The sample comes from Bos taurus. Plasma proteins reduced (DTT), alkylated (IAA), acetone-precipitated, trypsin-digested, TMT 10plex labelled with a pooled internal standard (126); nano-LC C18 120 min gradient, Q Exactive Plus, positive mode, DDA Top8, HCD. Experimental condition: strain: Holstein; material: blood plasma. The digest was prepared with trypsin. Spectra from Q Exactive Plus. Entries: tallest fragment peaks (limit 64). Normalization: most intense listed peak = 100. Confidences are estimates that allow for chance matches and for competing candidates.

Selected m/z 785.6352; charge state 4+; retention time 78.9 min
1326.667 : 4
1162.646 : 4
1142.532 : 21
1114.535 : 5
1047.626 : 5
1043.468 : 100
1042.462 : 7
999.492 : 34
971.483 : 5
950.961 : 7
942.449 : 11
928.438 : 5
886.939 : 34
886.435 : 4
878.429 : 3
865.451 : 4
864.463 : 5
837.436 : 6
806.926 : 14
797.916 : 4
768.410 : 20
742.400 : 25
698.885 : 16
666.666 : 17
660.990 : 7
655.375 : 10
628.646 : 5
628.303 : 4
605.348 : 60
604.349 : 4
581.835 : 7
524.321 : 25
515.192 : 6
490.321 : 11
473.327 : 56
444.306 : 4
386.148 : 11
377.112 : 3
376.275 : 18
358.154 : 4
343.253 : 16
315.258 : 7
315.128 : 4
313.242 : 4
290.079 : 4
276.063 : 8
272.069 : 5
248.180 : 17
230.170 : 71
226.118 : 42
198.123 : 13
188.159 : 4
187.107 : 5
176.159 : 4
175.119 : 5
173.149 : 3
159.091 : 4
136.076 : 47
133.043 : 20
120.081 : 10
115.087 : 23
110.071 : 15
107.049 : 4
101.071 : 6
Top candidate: [+229.1629]-LFDYC[+57.0215]DVPQC[+57.0215]ESSFDC[+57.0215]GK[+229.1629]PK[+229.1629]
Certainty: 99%
Other candidates: none
Elemental formula: C129[13C]12H214N29[15N]3O42S3; Cleavages seen: 18 of 19; Protein: Plasminogen (PLG, E1B726); Species: Bos taurus; Observed mass: 3138.512 Da; Order not fixed by the main ion series: G17-K18
Interpreted peaks:
376.275: y1
473.327: y2
444.306: y4^2
1047.626: y5
524.321: y5^2
581.835: y6^2
655.375: y7^2
698.885: y8^2
742.400: y9^2
806.926: y10^2
886.939: y11^2
950.961: y12^2
999.492: y13^2
666.666: y13^3
343.253: b1
490.321: b2
605.348: b3
768.410: b4
928.438: b5
1043.468: b6
1142.532: b7
797.916: y10-H2O^2
878.429: y11-NH3^2
942.449: y12-NH3^2
315.258: a1
1114.535: a7
198.123: int(PQ-CO)
226.118: int(PQ)
272.069: int(C[+57.0215]E-H2O)
276.063: int(C[+57.0215]D)
290.079: int(C[+57.0215]E)
377.112: int(C[+57.0215]ES)
386.148: int(PQC[+57.0215])
515.192: int(PQC[+57.0215]E)
101.071: Imm-Q
120.081: Imm-F
133.043: Imm-C(cam)
136.076: Imm-Y
230.170: whole tag